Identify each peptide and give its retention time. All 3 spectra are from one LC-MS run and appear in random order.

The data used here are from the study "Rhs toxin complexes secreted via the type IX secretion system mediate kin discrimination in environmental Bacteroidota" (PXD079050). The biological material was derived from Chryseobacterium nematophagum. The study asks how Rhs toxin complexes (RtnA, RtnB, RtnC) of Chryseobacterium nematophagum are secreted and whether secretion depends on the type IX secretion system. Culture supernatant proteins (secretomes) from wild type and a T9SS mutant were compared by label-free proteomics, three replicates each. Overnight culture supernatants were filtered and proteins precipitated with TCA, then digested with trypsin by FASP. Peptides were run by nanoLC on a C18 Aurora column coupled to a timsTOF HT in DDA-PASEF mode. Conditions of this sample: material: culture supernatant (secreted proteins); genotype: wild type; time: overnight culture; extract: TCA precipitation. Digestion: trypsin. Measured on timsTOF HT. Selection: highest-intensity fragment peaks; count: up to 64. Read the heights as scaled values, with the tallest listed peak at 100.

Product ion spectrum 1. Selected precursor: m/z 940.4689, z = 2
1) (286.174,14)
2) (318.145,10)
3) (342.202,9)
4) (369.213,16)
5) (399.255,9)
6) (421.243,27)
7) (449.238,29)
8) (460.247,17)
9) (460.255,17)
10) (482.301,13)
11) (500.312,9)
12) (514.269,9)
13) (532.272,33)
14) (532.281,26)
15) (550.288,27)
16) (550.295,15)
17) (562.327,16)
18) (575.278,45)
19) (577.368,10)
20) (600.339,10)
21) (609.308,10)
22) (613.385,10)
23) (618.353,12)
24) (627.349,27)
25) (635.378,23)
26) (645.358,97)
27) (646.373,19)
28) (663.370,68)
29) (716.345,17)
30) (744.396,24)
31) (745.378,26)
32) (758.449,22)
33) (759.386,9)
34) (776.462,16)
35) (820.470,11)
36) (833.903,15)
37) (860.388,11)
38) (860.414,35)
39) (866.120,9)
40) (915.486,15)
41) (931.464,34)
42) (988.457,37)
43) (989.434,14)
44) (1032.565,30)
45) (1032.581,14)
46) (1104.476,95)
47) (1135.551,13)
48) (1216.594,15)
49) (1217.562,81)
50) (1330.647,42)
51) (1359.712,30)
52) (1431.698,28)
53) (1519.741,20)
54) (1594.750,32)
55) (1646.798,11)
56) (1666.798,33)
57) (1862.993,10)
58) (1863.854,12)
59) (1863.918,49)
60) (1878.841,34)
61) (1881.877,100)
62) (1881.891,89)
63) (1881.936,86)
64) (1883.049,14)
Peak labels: 460.255 (y6), 575.278 (y7), 745.378 (y9), 860.414 (y10), 989.434 (y11), 1104.476 (y12), 1217.562 (y13), 1330.647 (y14), 1431.698 (y15), 716.345 (y15^2), 1594.750 (y16), 286.174 (b3), 449.238 (b4), 550.288 (b5), 663.370 (b6), 776.462 (b7), 1135.551 (b10), 532.272 (b5-18), 645.358 (b6-18), 758.449 (b7-18), 421.243 (a4), 635.378 (a6), 931.464 (parent-18^2), 342.202 (int IID)
Candidate sequences:
  TLAYTIIDEDGIN(+0.98)GGGAAK (98%)
Elution time: 44.5 minutes

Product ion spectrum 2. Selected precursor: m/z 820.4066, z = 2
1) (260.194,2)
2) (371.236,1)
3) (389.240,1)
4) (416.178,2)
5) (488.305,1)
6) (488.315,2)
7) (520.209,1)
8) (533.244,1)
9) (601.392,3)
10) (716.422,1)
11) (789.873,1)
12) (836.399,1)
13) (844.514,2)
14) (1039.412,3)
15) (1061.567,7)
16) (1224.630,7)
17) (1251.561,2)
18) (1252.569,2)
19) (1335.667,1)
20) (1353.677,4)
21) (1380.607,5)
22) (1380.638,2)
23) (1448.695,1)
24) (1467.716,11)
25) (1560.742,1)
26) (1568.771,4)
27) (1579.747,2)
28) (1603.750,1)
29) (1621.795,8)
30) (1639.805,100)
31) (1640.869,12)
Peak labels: 260.194 (y2), 389.240 (y3), 488.305 (y4), 601.392 (y5), 716.422 (y6), 844.514 (y7), 1061.567 (y9), 1224.630 (y10), 1353.677 (y11), 1467.716 (y12), 1568.771 (y13), 416.178 (b4), 1039.412 (b9), 520.209 (b9^2), 1251.561 (b11), 1380.607 (b12), 1335.667 (y11-18), 1639.805 (parent), 1252.569 (b11 iso1)
Candidate sequences:
  ATNQ(+0.98)YGC(+57.02)KDIVEIK (95%)
  ATN(+0.98)QYGC(+57.02)KDIVEIK (5%)
Elution time: 29.1 minutes

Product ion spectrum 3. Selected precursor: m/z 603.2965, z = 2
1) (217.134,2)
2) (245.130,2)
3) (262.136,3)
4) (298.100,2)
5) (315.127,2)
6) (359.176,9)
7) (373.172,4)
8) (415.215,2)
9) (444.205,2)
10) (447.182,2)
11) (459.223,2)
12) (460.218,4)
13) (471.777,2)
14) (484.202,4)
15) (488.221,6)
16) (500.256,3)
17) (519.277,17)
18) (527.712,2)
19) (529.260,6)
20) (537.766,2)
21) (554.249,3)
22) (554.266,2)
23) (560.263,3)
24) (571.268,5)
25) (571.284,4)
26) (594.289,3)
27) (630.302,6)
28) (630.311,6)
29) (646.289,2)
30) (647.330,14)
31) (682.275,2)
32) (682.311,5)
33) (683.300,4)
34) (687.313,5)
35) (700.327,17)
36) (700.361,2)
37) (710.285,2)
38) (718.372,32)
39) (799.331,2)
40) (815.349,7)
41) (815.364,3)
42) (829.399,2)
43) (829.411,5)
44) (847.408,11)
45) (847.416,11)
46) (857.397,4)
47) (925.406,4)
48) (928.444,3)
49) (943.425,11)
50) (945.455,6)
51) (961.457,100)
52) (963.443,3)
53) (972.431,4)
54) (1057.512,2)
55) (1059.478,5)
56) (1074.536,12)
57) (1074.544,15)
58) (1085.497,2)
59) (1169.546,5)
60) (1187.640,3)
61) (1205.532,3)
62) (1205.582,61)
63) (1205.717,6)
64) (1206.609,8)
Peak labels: 262.136 (y2), 519.277 (y4), 647.330 (y5), 718.372 (y6), 847.416 (y7), 961.457 (y8), 1074.544 (y9), 245.130 (b2), 359.176 (b3), 488.221 (b4), 687.313 (b6), 1059.478 (b9), 373.172 (y3-18), 630.311 (y5-17), 700.361 (y6-18), 829.411 (y7-18), 1057.512 (y9-17), 529.260 (y9-17^2), 217.134 (a2), 594.289 (parent-18^2), 1205.582 (parent)
Candidate sequences:
  MINEAQKEN(+0.98)K (98%)
Elution time: 16.9 minutes